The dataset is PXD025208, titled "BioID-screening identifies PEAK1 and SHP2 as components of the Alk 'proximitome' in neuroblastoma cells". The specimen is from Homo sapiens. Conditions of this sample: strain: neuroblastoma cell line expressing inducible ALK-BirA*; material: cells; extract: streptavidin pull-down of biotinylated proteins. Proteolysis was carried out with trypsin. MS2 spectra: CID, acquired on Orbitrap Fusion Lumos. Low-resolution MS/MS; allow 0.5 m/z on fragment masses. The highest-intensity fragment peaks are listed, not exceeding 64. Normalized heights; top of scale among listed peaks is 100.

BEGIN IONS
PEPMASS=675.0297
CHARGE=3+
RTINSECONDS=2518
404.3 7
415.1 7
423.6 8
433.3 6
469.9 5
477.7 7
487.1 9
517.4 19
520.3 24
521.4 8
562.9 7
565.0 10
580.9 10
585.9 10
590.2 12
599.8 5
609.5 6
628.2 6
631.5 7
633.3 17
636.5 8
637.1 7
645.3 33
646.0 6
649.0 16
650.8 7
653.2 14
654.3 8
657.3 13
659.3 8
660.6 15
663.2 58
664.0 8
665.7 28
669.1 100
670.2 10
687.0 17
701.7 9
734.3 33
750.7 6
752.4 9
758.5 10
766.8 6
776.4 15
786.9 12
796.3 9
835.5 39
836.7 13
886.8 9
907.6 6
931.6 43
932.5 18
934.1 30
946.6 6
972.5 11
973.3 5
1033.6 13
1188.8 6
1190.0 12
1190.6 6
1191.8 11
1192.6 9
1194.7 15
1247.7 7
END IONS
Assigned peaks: 404.3: b1, 415.1: y5-H2O, 433.3: y5, 477.7: y10-H2O 2+, 487.1: y10 2+, 520.3: y6, 521.4: y6 isotope, 580.9: y12 2+, 585.9: b9-H2O 2+, 590.2: b3, 633.3: y7, 636.5: b10-H2O 2+, 645.3: b10 2+, 659.3: b4-H2O, 669.1: precursor-H2O 3+, 687.0: b11-H2O 2+, 734.3: y8, 752.4: b12 2+, 758.5: b5-H2O or y16-NH3 2+, 766.8: y16 2+, 776.4: b5, 786.9: b13-H2O 2+, 796.3: b13 2+, 835.5: y9, 946.6: b7-H2O, 972.5: y10, 973.3: y10 isotope, 1033.6: b8-H2O, 1188.8: b9, 1247.7: y13
Proposed peptide: [TMTpro]-VSVSVSTSHTTISGGGSR (prob. 0.99)
Chemical formula: C77[13C]7H144N24[15N]2O31
Explained intensity: 51%
Cleavages seen: 11 of 17
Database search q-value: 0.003
Neutral mass: 2022.067 Da
Peptide ends: one end was not made by the enzyme
Residues whose order the peaks leave open: S4-V5, T7-S8, G14-R18